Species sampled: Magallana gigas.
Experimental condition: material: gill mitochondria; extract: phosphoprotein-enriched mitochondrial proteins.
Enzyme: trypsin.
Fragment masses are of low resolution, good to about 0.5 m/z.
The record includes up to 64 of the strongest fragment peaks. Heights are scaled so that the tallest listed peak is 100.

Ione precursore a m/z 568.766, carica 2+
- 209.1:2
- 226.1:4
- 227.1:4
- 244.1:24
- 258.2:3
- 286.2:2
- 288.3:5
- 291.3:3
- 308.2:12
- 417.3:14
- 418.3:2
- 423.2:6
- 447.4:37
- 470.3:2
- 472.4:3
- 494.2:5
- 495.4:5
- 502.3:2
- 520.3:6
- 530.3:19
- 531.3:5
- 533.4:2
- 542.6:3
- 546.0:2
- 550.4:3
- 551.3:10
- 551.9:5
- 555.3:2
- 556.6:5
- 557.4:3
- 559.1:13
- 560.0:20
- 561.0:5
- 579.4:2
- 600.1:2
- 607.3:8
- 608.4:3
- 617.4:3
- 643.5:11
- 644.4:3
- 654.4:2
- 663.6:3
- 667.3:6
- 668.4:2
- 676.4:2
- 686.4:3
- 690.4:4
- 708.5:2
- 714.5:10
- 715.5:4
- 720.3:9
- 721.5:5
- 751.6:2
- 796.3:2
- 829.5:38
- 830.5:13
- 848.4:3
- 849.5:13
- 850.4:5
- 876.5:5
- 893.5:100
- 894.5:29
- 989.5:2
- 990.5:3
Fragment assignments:
| m/z | ion |
|---|---|
| 423.2 | y3 +FEK |
| 520.3 | y4 +P |
| 667.3 | y5 +F |
| 893.5 | y7 +PE |
| 447.4 | y7(2+) |
| 244.1 | b2 +DQ |
| 470.3 | b4 +PE |
| 617.4 | b5 +F |
| 714.5 | b6 +P |
| 990.5 | b8 +FE |
| 258.2 | y2-18 |
| 876.5 | y7-17 |
| 226.1 | b2-18 |
| 227.1 | b2-17 |
| 686.4 | a6 |
| 560.0 | precursor-18(2+) |
| 668.4 | y5 iso1 |
| 715.5 | b6 iso1 |
| 894.5 | y7 iso1 |
Best hit: DQPEFPFEK
How sure: 99%
Chemical formula: C53H73N11O17; Matched intensity: 50%; Cleavages seen: 5 of 8; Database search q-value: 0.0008; Residues whose order the peaks leave open: D1-Q2, P3-E4, F7-E8